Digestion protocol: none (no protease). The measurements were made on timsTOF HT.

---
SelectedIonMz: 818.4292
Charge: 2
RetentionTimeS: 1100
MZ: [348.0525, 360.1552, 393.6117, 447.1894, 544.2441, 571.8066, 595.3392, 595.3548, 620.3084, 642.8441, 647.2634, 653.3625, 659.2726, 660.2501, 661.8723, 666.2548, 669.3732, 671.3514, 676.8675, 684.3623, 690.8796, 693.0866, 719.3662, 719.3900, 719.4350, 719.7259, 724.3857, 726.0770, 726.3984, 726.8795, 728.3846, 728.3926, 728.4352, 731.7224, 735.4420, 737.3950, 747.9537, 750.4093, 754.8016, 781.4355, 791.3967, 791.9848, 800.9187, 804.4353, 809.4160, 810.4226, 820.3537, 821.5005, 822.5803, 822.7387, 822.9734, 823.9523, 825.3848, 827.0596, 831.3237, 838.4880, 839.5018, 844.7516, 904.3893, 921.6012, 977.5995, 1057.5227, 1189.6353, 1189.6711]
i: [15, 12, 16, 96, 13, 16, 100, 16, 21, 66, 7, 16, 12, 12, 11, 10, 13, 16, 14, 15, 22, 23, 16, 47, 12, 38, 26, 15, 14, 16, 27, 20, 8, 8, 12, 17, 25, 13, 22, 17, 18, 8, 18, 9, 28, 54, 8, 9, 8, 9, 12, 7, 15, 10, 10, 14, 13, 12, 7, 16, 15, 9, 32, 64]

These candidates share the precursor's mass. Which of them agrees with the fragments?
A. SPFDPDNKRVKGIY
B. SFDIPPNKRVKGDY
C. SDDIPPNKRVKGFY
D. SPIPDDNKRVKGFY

The peptide is SPFDPDNKRVKGIY (A).

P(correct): 0.99
Explained peaks: 595.34 -> y10++, 447.19 -> b4+, 642.84 -> b11++, 1189.67 -> y10+, 809.42 -> parent-H2O++, 671.35 -> b12++, 719.37 -> b13-NH3++, 977.60 -> y8+, 726.40 -> y12++, 544.24 -> b5+, 659.27 -> b6+, 735.44 -> y6+, 360.16 -> int. PFD, 1057.52 -> b9+